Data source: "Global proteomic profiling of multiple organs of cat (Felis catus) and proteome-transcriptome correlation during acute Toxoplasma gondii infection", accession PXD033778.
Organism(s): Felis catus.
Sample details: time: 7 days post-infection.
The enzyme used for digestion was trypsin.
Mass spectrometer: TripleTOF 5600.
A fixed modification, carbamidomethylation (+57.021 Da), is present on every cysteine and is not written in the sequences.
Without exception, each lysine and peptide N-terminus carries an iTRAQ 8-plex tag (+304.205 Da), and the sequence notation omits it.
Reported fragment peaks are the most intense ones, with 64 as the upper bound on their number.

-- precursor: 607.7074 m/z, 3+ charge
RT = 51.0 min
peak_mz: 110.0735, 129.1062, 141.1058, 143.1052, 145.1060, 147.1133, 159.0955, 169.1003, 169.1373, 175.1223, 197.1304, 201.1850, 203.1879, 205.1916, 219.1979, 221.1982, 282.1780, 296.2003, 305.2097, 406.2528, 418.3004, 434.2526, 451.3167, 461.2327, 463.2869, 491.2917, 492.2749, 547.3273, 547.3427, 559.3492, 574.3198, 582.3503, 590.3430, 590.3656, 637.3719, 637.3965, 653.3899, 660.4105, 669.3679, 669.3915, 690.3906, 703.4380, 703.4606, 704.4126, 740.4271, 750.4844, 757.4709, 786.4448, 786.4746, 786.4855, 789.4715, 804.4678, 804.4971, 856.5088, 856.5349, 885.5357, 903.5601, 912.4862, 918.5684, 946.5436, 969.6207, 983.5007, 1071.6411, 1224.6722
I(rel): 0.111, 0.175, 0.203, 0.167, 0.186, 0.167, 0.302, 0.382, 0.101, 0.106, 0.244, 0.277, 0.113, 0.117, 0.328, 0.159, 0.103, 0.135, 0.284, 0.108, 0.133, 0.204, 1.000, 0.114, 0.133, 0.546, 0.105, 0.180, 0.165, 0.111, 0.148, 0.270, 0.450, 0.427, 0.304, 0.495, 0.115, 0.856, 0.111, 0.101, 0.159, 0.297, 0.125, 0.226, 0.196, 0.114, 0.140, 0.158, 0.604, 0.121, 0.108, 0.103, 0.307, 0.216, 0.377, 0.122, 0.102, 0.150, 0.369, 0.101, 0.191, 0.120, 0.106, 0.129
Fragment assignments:
m/z 451.3167: y1 +K
m/z 637.3965: y2 +W
m/z 750.4844: y3 +I
m/z 918.5684: y5 +PA
m/z 491.2917: b1 +W
m/z 590.3656: b2 +V
m/z 703.4380: b3 +L
m/z 804.4971: b4 +T
m/z 903.5601: b5 +V
m/z 1071.6411: b7 +PA
m/z 786.4855: b4-H2O
m/z 885.5357: b5-H2O
m/z 305.2097: cleaved tag
Proposed peptide: WVLTVPAIWK
Conf.: 0.99
PTMs: only the fixed ones
Chemical formula: C76[13C]14H141N19[15N]2O18
Theoretical neutral mass: 1820.1174 Da
Mass error: -9.3 ppm
Backbone bonds with an ion: 8 of 9
Protein: Heat shock protein family A (Hsp70) member 12B (HSPA12B, A0ABI8AJT4)
Organism: Felis catus
Observed mass: 1820.100 Da
Residues the ladder does not order: P6-A7